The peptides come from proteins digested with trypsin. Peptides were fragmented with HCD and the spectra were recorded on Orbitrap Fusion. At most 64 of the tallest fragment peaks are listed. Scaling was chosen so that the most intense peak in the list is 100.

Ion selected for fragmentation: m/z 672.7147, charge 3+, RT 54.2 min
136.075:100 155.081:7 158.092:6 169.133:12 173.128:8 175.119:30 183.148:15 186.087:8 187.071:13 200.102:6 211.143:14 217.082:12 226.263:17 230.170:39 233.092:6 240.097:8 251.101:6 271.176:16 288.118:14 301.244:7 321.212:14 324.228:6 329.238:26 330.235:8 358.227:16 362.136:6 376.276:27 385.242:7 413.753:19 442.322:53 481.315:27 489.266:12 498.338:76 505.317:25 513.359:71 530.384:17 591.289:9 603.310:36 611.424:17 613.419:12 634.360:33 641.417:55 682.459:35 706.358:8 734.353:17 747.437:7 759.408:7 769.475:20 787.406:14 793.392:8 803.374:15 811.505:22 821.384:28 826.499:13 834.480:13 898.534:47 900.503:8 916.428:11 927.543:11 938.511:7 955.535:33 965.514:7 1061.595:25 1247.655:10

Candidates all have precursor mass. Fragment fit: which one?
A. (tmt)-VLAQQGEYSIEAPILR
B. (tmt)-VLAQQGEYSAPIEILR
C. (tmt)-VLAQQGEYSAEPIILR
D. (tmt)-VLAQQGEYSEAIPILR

D, namely (tmt)-VLAQQGEYSEAIPILR.

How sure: 99%
Peaks accounted for:
136.08,imm Y
158.09,y1-NH3
175.12,y1
183.15,internal-IP-CO
186.09,internal-QG
187.07,internal-GE
200.10,internal-AQ
211.14,internal-IP
217.08,internal-SE
230.17,tag ion
233.09,internal-YS-H2O
251.10,internal-YS
271.18,y2-NH3
288.12,internal-SEA
301.24,a1
324.23,internal-IPI
329.24,b1
442.32,b2
481.32,y4-NH3
498.34,y4
513.36,b3
611.42,y5
613.42,a4
641.42,b4
682.46,y6
769.48,b5
811.51,y7
826.50,b6
898.53,y8
927.54,a7
938.51,b7-NH3
955.54,b7
1061.60,y9
1247.66,y11